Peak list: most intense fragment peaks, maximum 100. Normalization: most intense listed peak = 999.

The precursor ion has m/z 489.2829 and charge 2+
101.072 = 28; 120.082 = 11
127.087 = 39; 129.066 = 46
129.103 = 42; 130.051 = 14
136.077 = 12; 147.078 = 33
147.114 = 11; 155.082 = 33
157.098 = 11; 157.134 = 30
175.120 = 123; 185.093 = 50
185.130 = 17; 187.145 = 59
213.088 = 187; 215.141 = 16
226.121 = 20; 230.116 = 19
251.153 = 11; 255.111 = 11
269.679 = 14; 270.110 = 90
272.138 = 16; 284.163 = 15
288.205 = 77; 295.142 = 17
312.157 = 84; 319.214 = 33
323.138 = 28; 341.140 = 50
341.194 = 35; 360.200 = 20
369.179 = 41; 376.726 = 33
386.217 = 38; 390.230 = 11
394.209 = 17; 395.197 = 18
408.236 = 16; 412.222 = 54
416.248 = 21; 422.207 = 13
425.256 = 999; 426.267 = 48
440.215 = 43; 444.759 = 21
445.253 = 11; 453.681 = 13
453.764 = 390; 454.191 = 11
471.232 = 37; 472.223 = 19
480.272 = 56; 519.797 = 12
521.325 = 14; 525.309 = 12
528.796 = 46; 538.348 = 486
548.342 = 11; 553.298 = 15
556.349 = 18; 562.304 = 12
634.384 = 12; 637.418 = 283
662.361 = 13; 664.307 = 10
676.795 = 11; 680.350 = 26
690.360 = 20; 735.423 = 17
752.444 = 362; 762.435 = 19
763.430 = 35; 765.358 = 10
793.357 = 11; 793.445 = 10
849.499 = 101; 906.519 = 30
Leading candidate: AGPDVIHLR
Reliability: 99%
Chemical formula: C43H72N14O12
Mass error: +6.0 ppm
Share of listed intensity explained: 61%
Measured neutral mass: 976.551 Da
Stretches of unproven order: none
Assignments:
538.348  y4
453.764  y8 2+
752.444  y6
637.418  y5
213.088  int(PD)
175.120  y1
849.499  y7
270.110  int(GPD)
312.157  int(PDV)
288.205  y2
480.272  parent-H2O 2+
412.222  a5
185.093  int(PD-CO)
129.066  b2
440.215  b5
369.179  int(GPDV)
127.087  int(GP-CO)
155.082  int(GP)
319.214  y5 2+
376.726  y6 2+
906.519  y8
101.072  a2
323.138  b4-H2O
416.248  y7-H2O 2+
444.759  y8-H2O 2+
226.121  b3
690.360  b7
735.423  y6-NH3
408.236  y3-NH3
553.298  b6
269.679  y4 2+
521.325  y4-NH3
422.207  b5-H2O
662.361  a7
562.304  int(PDVIH)
525.309  a6
251.153  int(IH)
445.253  y8-NH3 2+

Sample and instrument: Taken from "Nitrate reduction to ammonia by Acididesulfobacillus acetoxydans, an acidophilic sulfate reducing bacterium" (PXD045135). Organism: Acididesulfobacillus acetoxydans. Conditions of this sample: strain: DSM 29876; material: cells; medium: anoxic basal medium with glycerol and yeast extract; time: mid-exponential phase; treatment: sulfate as electron acceptor (20 mM sulfate). Protein cleavage by trypsin. Acquisition: HCD on Orbitrap Exploris 480.